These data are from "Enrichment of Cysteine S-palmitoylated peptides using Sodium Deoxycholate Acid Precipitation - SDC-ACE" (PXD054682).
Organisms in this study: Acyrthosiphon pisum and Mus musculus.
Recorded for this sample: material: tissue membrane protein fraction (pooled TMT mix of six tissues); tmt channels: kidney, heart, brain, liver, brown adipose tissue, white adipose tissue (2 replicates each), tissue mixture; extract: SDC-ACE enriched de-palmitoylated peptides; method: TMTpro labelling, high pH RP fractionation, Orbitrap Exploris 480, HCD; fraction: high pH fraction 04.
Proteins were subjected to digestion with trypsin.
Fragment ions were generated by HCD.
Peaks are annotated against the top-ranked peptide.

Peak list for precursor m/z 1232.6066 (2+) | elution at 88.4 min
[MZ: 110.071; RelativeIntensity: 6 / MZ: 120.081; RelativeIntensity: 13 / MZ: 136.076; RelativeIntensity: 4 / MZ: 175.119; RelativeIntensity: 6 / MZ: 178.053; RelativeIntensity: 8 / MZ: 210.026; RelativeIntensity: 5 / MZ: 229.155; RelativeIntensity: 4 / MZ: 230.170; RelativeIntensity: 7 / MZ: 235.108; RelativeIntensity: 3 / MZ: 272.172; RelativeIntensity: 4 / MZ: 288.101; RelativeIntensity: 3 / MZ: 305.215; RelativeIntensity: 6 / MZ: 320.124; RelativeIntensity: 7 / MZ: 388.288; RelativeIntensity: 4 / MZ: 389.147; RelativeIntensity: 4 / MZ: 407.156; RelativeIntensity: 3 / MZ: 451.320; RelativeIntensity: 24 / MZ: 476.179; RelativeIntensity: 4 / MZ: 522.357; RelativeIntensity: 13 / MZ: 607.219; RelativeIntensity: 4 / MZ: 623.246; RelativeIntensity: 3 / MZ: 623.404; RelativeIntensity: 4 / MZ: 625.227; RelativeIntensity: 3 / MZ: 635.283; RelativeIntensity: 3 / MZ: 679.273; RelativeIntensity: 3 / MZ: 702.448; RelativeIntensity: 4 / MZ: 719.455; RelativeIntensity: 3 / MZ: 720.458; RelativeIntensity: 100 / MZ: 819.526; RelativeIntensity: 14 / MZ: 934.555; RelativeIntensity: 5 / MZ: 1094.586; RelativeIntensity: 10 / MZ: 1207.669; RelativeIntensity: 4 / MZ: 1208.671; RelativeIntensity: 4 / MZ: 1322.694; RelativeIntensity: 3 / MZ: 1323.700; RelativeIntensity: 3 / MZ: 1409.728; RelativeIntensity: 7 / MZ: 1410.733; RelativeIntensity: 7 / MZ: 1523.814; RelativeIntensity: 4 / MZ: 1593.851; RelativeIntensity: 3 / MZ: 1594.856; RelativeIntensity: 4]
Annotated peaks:
imm(F) 120.081
internal SF 235.108
b3-H2O 288.101
intact tag 305.215
internal FGD 320.124
internal DIC[Carbamidomethyl] 389.147
internal SFGD 407.156
y1 451.320
internal SDIC[Carbamidomethyl] 476.179
y2 522.357
b6-H2O 607.219
y3 623.404
b6 625.227
y4-H2O 702.448
y4 720.458
y5 819.526
y6 934.555
y7 1094.586
y8 1207.669
y8 M+1 1208.671
y9 1322.694
y9 M+1 1323.700
y10 1409.728
y10 M+1 1410.733
y12 1593.851
y12 M+1 1594.856
Sequence: MSSFGDFVALSDIC[Carbamidomethyl]DVPTAK[TMTpro]
P(correct): 99%
Elemental formula: C102[13C]7H171N23[15N]2O35S2; Calculated monoisotopic mass: 2463.1986 Da; Share of listed intensity explained: 80%; Bond coverage: 12 of 19; Protein: Bifunctional purine biosynthesis protein ATIC (Atic, Q9CWJ9); Protein's organism: Mus musculus